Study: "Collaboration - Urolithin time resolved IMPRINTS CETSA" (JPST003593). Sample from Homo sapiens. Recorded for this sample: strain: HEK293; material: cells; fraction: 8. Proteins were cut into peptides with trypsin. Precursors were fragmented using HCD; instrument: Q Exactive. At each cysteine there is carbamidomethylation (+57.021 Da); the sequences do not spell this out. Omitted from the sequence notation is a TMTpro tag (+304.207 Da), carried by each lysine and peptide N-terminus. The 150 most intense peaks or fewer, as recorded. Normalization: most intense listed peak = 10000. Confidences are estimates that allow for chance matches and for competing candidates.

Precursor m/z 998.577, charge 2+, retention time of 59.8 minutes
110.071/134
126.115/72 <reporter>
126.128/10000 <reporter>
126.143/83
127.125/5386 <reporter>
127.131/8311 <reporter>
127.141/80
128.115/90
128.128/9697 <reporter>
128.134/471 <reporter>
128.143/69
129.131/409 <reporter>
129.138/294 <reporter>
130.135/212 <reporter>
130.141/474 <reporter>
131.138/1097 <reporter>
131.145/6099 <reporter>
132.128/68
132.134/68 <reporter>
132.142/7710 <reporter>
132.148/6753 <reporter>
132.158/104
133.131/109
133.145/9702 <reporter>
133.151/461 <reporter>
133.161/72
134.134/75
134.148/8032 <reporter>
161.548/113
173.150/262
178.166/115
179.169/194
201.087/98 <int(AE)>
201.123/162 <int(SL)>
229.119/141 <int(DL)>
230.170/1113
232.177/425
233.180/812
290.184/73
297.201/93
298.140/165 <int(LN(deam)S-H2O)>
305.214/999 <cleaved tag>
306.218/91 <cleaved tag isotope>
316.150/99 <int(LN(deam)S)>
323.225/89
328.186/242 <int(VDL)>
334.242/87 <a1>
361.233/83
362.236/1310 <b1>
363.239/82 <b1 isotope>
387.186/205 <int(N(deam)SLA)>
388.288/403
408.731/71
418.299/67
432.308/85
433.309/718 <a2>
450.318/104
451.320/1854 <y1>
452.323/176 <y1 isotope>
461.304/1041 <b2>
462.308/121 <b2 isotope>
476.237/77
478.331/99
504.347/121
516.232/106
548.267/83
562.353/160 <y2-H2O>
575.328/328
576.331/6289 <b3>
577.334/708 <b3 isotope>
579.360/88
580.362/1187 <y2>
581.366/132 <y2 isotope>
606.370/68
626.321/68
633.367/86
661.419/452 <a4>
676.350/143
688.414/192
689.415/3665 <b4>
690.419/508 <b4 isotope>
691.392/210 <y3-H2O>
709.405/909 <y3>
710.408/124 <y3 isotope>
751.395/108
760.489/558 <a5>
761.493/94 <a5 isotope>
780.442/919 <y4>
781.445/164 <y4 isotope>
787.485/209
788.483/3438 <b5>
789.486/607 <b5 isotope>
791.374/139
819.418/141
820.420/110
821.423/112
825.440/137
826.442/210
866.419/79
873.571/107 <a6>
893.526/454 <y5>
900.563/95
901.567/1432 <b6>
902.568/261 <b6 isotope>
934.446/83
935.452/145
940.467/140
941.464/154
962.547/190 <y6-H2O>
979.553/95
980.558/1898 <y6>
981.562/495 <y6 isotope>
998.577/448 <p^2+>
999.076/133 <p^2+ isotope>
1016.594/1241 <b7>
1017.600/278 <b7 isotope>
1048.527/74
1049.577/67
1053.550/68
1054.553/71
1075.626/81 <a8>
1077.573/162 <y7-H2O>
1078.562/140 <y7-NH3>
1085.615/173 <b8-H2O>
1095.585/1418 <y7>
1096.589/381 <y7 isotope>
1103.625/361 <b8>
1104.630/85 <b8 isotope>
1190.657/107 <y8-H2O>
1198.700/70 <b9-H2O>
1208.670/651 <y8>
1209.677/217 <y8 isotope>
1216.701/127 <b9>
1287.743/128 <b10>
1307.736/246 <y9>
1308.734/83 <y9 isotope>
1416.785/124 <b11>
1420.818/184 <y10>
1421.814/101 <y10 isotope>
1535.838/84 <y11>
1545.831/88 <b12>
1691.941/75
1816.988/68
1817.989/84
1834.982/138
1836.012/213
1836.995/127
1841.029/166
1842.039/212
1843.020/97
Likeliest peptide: GVDLVLN(deam)SLAEEK
Probability: 99%
Modified residues: deamidation on N7 | Chemical formula: C76[13C]14H152N16[15N]4O29 | Calculated mass: 1995.1385 Da | Share of listed intensity explained: 92% | Bond coverage: 12 of 12 | Neutral mass: 1995.139 Da | Order not shown by the fragments: none